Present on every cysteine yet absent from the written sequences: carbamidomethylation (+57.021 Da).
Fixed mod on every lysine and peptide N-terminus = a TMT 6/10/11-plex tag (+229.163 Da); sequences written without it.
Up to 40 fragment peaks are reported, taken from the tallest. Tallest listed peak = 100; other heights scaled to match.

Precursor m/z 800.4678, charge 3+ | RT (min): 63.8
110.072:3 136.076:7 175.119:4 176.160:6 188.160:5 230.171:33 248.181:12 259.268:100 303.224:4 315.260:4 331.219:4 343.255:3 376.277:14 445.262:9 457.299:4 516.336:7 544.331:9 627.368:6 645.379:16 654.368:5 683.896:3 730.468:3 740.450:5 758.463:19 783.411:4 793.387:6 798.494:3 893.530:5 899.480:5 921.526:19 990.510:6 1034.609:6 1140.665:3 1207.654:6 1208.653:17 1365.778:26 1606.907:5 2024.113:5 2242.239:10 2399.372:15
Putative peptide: TNVTLYIPQKEYDK, 99%
PTMs: only the fixed ones; Molecular formula: C102[13C]12H182N21[15N]3O31; Order not shown by the fragments: P8-Q9, Y12-D13
Peak assignments:
110.072:3 [?] 136.076:7 [imm. Y] 175.119:4 [?] 176.160:6 [?] 188.160:5 [?] 230.171:33 [whole tag] 248.181:12 [?] 259.268:100 [?] 303.224:4 [a1] 315.260:4 [?] 331.219:4 [b1] 343.255:3 [?] 376.277:14 [y1] 445.262:9 [b2] 457.299:4 [?] 516.336:7 [a3] 544.331:9 [b3] 627.368:6 [b4-H2O] 645.379:16 [b4] 654.368:5 [y3] 683.896:3 [?] 730.468:3 [a5] 740.450:5 [b5-H2O] 758.463:19 [b5] 783.411:4 [y4] 793.387:6 [?] 798.494:3 [?] 893.530:5 [a6] 899.480:5 [?] 921.526:19 [b6] 990.510:6 [internal PQKEYD] 1034.609:6 [b7] 1140.665:3 [y5] 1207.654:6 [?] 1208.653:17 [?] 1365.778:26 [y7] 1606.907:5 [?] 2024.113:5 [b13] 2242.239:10 [?] 2399.372:15 [parent]

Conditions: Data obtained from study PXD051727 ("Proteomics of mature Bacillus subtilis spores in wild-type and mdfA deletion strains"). Species: Bacillus subtilis PY79. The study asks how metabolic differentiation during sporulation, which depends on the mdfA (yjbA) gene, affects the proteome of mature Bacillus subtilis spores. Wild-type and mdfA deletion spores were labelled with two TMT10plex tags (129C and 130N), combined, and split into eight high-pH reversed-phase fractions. The digest was prepared with trypsin. The instrument in this experiment was Orbitrap Fusion.